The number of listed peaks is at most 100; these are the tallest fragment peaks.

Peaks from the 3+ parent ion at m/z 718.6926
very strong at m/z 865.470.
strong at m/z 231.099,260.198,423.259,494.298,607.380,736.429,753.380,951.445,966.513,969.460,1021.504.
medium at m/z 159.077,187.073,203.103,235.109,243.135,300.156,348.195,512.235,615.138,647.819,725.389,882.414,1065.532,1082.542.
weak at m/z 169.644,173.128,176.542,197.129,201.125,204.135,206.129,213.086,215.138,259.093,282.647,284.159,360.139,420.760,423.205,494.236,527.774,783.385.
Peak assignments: none made
Suggested sequence: unassigned

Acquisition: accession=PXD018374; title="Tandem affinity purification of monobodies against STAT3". The sample analysed here came from Homo sapiens. The instrument used was Q Exactive.